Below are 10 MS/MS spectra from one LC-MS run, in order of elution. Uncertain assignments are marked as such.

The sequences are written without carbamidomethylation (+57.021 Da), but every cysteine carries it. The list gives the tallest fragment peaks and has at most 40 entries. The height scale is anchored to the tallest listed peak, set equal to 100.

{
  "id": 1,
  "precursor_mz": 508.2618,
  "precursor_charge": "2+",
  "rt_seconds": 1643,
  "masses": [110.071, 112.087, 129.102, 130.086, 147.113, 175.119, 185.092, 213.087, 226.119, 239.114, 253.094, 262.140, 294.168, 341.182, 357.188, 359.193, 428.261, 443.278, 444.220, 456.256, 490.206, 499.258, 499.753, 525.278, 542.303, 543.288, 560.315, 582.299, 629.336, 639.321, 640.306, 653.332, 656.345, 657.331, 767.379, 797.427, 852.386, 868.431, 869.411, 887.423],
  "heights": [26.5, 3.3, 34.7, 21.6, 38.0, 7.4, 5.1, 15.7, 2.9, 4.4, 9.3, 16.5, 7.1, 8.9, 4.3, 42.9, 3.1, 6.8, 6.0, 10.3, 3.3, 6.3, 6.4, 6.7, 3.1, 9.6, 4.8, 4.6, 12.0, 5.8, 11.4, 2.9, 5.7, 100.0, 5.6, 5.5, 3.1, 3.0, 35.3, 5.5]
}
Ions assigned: 147.11 = y1 +K, 262.14 = y2 +D, 359.19 = y3 +P, 357.19 = b3 +RQ(+0.98)A, 456.26 = b4 +V, 543.29 = b5 +S, 657.33 = b6 +N, 869.41 = b8 +PD, 129.10 = y1-H2O, 130.09 = y1-NH3, 341.18 = y3-H2O, 525.28 = b5-H2O, 639.32 = b6-H2O, 640.31 = b6-NH3, 852.39 = b8-NH3, 428.26 = a4, 629.34 = a6, 499.26 = parent-H2O++, 499.75 = parent-NH3++, 185.09 = int. PD-CO, 213.09 = int. PD, 112.09 = imm R-NH3
Candidate peptides:
1. RQ(+0.98)AVSNPDK | very strong, 98%
Chemical formula: C41H70N14O16
Calculated mass: 1014.5094 Da
Matched intensity: 78%
Bond coverage: 6 of 8
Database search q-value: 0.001
Precursor neutral mass: 1014.509 Da
Order not shown by the fragments: R1-A3

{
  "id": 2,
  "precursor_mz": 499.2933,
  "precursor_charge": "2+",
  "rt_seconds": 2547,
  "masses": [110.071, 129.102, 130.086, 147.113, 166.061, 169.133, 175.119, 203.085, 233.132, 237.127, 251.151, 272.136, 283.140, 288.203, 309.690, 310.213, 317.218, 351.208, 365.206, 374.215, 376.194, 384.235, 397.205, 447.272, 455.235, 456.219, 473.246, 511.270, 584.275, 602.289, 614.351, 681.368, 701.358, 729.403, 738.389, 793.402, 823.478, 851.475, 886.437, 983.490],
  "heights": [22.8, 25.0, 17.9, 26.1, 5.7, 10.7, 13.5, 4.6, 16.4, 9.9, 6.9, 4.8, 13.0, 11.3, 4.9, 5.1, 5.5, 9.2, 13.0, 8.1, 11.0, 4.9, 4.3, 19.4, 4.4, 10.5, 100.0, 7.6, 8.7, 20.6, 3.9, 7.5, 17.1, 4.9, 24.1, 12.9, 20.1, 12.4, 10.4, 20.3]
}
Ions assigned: 147.11 = y1 +K, 317.22 = y3 +GL, 614.35 = y6 +PAE, 384.24 = b3 +LNR, 681.37 = b6 +PAE, 738.39 = b7 +G, 851.48 = b8 +L, 129.10 = y1-H2O, 130.09 = y1-NH3, 823.48 = a8
Candidate peptides:
1. LNRPAEGLK | strong, 95%
Chemical formula: C43H76N14O13
Calculated mass: 996.5716 Da
Matched intensity: 26%
Bond coverage: 4 of 8
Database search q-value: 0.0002
Precursor neutral mass: 996.572 Da
Order not shown by the fragments: L1-R3, P4-E6

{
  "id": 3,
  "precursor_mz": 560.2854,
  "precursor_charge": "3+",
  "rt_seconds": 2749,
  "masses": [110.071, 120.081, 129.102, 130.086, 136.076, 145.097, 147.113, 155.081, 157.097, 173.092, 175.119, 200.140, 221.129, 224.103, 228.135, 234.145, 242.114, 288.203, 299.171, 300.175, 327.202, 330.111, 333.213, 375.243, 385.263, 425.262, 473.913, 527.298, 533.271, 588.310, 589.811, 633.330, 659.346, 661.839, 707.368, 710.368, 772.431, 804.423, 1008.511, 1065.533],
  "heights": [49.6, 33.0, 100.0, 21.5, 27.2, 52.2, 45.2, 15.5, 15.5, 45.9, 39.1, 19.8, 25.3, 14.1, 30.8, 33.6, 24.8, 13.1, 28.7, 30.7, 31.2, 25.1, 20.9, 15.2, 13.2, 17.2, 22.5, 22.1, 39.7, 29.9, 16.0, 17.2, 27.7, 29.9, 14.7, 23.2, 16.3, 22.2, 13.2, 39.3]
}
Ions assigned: 175.12 = y1 +R, 288.20 = y2 +L, 425.26 = y3 +H, 804.42 = y7, 1008.51 = y9 +GF, 1065.53 = y10 +G, 533.27 = y10++, 589.81 = y11++ +I, 633.33 = y12++ +S, 661.84 = y13++ +G, 710.37 = y14++ +P, 473.91 = y14+++, 173.09 = b2 +TA, 155.08 = b2-H2O, 242.11 = b3-H2O, 145.10 = a2, 228.14 = int. IGG, 110.07 = imm H, 120.08 = imm F
Candidate peptides:
1. TASPGSIGGFGANHHLR | very strong, 99%
Chemical formula: C72H111N25O22
Calculated mass: 1677.8336 Da
Matched intensity: 49%
Bond coverage: 11 of 16
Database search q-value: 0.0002
Precursor neutral mass: 1677.834 Da
Order not shown by the fragments: T1-A2, G9-F10, G11-H14

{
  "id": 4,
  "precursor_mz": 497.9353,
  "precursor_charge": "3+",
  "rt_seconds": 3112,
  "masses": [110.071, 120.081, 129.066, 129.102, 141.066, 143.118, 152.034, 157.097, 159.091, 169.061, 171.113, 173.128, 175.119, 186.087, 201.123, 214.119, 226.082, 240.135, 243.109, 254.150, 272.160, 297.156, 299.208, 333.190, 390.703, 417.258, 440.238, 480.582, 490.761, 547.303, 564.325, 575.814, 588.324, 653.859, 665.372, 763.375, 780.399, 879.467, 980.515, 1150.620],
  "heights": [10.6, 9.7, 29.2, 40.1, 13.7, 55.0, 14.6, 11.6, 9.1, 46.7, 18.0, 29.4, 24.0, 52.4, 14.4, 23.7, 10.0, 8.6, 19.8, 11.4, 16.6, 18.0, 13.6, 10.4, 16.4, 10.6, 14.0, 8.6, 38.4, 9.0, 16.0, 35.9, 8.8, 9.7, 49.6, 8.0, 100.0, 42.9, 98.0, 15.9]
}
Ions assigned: 175.12 = y1 +R, 417.26 = y3 +NK, 564.33 = y4 +F, 665.37 = y5 +T, 333.19 = y5++, 780.40 = y6 +D, 390.70 = y6++, 879.47 = y7 +V, 440.24 = y7++, 980.52 = y8 +T, 490.76 = y8++, 547.30 = y9++ +I, 1150.62 = y10 +G, 575.81 = y10++, 653.86 = y12++ +GV, 186.09 = b2 +GQ, 243.11 = b3 +G, 763.38 = y6-NH3, 169.06 = b2-NH3, 226.08 = b3-NH3, 129.10 = int. GV-CO, 143.12 = int. GI-CO, 157.10 = int. GV, 171.11 = int. GI, 173.13 = int. TV-CO, 201.12 = int. TV, 214.12 = int. GVG, 254.15 = int. GIT-H2O, 272.16 = int. GIT, 120.08 = imm F
Candidate peptides:
1. GQGVGITVDTFNKR | very strong, 99%
Chemical formula: C64H106N20O21
Calculated mass: 1490.7841 Da
Matched intensity: 86%
Bond coverage: 11 of 13
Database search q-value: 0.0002
Precursor neutral mass: 1490.784 Da
Order not shown by the fragments: G1-Q2, N12-K13

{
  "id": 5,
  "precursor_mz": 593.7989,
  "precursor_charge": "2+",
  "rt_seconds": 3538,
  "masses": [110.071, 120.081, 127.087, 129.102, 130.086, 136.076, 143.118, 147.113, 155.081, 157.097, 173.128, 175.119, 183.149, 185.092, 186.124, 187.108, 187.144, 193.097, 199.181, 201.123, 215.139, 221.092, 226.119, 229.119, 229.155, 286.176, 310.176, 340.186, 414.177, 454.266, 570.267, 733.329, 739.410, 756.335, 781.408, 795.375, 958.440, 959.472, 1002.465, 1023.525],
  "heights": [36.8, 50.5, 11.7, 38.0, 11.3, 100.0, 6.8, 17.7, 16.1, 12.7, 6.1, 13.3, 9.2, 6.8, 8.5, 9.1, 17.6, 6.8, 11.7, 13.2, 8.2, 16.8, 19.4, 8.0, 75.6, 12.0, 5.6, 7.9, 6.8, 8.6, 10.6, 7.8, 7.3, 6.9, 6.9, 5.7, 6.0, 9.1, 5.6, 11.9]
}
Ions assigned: 229.16 = y2 +PI, 454.27 = y4 +PQ, 1023.53 = y9, 221.09 = b2 +YG, 733.33 = b6, 958.44 = b8 +PQ, 340.19 = y3-NH3, 193.10 = a2, 129.10 = int. GV-CO, 157.10 = int. GV, 201.12 = int. VE-CO, 226.12 = int. PQ, 229.12 = int. VE, 414.18 = int. EFH, 110.07 = imm H, 120.08 = imm F, 136.08 = imm Y
Candidate peptides:
1. YGVEFHPQPI | weak, 55%
Precursor neutral mass: 1185.583 Da

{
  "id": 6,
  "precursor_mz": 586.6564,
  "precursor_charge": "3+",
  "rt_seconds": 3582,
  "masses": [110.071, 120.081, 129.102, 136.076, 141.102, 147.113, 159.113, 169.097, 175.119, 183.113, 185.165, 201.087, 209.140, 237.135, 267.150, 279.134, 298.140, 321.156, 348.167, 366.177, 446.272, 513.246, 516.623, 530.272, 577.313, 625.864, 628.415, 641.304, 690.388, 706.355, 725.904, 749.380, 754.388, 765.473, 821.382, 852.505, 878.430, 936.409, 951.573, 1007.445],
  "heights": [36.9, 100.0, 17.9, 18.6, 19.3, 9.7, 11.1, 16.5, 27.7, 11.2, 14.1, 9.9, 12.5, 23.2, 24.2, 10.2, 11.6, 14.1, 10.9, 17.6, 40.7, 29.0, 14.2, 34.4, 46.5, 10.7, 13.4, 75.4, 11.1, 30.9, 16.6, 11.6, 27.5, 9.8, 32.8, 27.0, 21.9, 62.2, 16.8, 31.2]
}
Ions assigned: 147.11 = y1 +K, 706.36 = y6, 765.47 = b7, 852.51 = b8 +S, 951.57 = b9 +V
Candidate peptides:
1. GIIVREPSVVAMDIEK selected as M+2 | weak, 60%
Precursor neutral mass: 1756.947 Da (M+2 peak)

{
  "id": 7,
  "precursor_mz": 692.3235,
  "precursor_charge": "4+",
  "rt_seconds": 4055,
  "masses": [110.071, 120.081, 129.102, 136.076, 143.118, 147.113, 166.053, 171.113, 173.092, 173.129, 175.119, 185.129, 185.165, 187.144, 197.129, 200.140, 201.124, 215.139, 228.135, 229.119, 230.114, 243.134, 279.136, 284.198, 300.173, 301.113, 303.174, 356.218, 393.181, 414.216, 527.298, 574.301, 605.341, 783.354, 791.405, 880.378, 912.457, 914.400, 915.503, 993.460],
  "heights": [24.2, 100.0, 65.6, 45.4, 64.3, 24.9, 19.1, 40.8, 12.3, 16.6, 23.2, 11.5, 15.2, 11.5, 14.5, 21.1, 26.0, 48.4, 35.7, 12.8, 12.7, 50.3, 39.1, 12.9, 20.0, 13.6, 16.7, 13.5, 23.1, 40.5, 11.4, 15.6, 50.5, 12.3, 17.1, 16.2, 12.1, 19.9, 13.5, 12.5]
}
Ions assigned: 175.12 = y1 +R, 605.34 = y5, 303.17 = y5++, 791.41 = y7 +GE, 880.38 = y14++, 783.35 = b12++, 914.40 = b14++ +FD, 120.08 = imm F, 136.08 = imm Y
Candidate peptides:
1. KFNEPSFREEWDFDFGEPYGLR selected as M+1 | strong, 90%
Chemical formula: C129H173N31O38
Calculated mass: 2764.2558 Da
Matched intensity: 29%
Bond coverage: 6 of 21
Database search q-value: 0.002
Precursor neutral mass: 2765.265 Da (M+1 peak)
Order not shown by the fragments: K1-R8, E9-D12, F13-D14, G16-E17, P18-L21

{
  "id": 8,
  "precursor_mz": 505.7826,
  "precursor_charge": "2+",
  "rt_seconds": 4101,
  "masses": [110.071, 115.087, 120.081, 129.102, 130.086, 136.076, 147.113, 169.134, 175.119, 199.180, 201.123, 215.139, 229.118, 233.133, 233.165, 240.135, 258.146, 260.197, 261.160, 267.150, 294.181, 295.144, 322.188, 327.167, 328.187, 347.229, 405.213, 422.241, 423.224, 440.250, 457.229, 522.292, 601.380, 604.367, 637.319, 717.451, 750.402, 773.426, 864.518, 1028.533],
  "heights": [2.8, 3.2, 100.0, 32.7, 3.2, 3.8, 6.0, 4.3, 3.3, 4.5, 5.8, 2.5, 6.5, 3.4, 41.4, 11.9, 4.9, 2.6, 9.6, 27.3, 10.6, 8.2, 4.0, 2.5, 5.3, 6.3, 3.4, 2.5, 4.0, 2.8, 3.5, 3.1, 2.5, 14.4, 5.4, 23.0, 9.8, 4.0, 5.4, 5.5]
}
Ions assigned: 294.18 = y2 +KF, 423.22 = y3 +E, 522.29 = y4 +V, 637.32 = y5 +D, 750.40 = y6 +I, 261.16 = b2 +FI, 405.21 = y3-H2O, 233.17 = a2, 201.12 = int. ID-CO, 229.12 = int. ID, 240.14 = int. EK-H2O, 258.15 = int. EK, 328.19 = int. IDV, 457.23 = int. IDVE, 120.08 = imm F
Candidate peptides:
1. FIIDVEKF | strong, 90%
Chemical formula: C50H75N9O13
Calculated mass: 1009.5484 Da
Matched intensity: 55%
Bond coverage: 5 of 7
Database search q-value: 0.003
Precursor neutral mass: 1009.551 Da
Order not shown by the fragments: F1-I2, K7-F8

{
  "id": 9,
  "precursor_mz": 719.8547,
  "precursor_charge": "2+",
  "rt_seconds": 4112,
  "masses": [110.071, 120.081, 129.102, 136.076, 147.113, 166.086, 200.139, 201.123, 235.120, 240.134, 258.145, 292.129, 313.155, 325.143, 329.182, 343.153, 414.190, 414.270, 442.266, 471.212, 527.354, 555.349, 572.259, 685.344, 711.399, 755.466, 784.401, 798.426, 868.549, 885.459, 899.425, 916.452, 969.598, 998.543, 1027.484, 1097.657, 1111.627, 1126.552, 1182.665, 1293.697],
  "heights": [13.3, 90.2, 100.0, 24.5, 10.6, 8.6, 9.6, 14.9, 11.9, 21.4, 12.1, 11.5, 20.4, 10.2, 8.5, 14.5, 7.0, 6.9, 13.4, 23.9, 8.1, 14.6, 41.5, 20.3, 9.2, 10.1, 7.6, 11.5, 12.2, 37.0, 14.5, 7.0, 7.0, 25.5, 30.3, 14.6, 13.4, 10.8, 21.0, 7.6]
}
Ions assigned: 166.09 = y1 +F, 313.16 = y2 +F, 784.40 = b7, 899.43 = b8 +D, 1027.48 = b9 +Q, 1126.55 = b10 +V, 110.07 = imm H, 120.08 = imm F
Candidate peptides:
1. LVEHSFADQVFF | strong, 90%
Chemical formula: C69H95N15O19
Calculated mass: 1437.6929 Da
Matched intensity: 26%
Bond coverage: 5 of 11
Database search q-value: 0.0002
Precursor neutral mass: 1437.695 Da
Order not shown by the fragments: L1-A7

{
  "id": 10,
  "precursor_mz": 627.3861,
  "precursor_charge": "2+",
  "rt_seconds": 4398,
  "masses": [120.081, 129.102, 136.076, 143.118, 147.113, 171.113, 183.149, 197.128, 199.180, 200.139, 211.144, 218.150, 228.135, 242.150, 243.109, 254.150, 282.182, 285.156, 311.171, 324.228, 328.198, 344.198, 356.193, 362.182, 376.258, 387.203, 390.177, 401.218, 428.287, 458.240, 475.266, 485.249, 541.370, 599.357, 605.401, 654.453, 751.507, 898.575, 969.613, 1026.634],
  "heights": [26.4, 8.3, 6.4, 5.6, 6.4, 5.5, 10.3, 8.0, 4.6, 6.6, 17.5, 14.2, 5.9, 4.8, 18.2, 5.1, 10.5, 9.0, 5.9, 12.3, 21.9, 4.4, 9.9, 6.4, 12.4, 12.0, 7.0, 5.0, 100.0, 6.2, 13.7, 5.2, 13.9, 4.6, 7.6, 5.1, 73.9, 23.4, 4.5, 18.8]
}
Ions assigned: 147.11 = y1 +K, 218.15 = y2 +A, 428.29 = y4 +PL, 541.37 = y5 +L, 654.45 = y6 +L, 751.51 = y7 +P, 376.26 = y7++, 898.58 = y8 +F, 969.61 = y9 +A, 1026.63 = y10 +G, 228.14 = b3 +GGI, 285.16 = b4 +G, 356.19 = b5 +A, 129.10 = y1-H2O, 485.25 = b6-H2O, 200.14 = a3, 328.20 = a5, 143.12 = int. GI-CO, 171.11 = int. GI, 183.15 = int. PL-CO, 211.14 = int. PL, 242.15 = int. IGA, 282.18 = int. PLA, 324.23 = int. PLL, 605.40 = int. PLLPLA, 120.08 = imm F
Candidate peptides:
1. GGIGAFPLLPLAK | very strong, 99%
Chemical formula: C61H100N14O14
Calculated mass: 1252.7543 Da
Matched intensity: 80%
Bond coverage: 9 of 12
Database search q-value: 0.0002
Precursor neutral mass: 1252.758 Da
Order not shown by the fragments: G1-I3, P10-L11

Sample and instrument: Proteins were subjected to digestion with trypsin. Measured on Orbitrap Exploris 480 (HCD).